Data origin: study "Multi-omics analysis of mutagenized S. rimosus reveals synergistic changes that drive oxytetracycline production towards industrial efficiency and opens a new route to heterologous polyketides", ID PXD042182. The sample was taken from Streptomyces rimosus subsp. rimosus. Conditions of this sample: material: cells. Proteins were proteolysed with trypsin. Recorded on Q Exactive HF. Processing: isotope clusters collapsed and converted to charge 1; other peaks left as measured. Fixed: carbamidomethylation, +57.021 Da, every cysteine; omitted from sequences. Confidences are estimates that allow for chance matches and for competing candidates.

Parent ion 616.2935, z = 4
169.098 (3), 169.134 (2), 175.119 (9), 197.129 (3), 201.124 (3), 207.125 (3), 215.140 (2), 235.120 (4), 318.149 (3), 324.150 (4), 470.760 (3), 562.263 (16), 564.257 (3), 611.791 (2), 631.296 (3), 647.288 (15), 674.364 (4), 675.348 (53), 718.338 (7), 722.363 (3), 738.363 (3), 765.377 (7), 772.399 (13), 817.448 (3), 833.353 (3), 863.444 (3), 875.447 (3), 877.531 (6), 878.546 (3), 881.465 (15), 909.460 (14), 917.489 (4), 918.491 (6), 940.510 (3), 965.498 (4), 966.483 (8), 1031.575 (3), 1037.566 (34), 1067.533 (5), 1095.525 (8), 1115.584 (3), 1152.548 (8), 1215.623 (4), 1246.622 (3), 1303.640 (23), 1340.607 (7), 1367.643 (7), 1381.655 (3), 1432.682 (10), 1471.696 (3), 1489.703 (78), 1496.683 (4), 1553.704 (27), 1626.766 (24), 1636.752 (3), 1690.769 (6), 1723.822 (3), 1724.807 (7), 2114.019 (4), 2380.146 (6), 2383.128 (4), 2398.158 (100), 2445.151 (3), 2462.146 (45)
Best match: FREELPHGEGMGPMRPYGVM(+15.99)R
Estimated confidence: tentative, 55%
Next best: FREELPHGEGMGPM(+15.99)RPYGVMR - tentative, 40%
These differ only in where the modification sits.
Peaks accounted for for the leading candidate:
169.098 (3) [?], 169.134 (2) [?], 175.119 (9) [y1], 197.129 (3) [?], 201.124 (3) [?], 207.125 (3) [?], 215.140 (2) [?], 235.120 (4) [?], 318.149 (3) [?], 324.150 (4) [?], 470.760 (3) [?], 562.263 (16) [b4], 564.257 (3) [y15+++], 611.791 (2) [prec-H2O++++], 631.296 (3) [?], 647.288 (15) [?], 674.364 (4) [y6-CH4SO], 675.348 (53) [b5], 718.338 (7) [?], 722.363 (3) [?], 738.363 (3) [y6], 765.377 (7) [?], 772.399 (13) [b6], 817.448 (3) [?], 833.353 (3) [?], 863.444 (3) [?], 875.447 (3) [?], 877.531 (6) [?], 878.546 (3) [?], 881.465 (15) [a7], 909.460 (14) [b7], 917.489 (4) [?], 918.491 (6) [?], 940.510 (3) [?], 965.498 (4) [?], 966.483 (8) [b8], 1031.575 (3) [?], 1037.566 (34) [?], 1067.533 (5) [a9], 1095.525 (8) [b9], 1115.584 (3) [y10-CH4SO], 1152.548 (8) [b10], 1215.623 (4) [?], 1246.622 (3) [y11-CH4SO], 1303.640 (23) [y12-CH4SO], 1340.607 (7) [b12], 1367.643 (7) [y12], 1381.655 (3) [?], 1432.682 (10) [y13-CH4SO], 1471.696 (3) [?], 1489.703 (78) [y14-CH4SO], 1496.683 (4) [y13], 1553.704 (27) [y14], 1626.766 (24) [y15-CH4SO], 1636.752 (3) [?], 1690.769 (6) [y15], 1723.822 (3) [y16-CH4SO], 1724.807 (7) [b15], 2114.019 (4) [?], 2380.146 (6) [?], 2383.128 (4) [?], 2398.158 (100) [?], 2445.151 (3) [?], 2462.146 (45) [prec]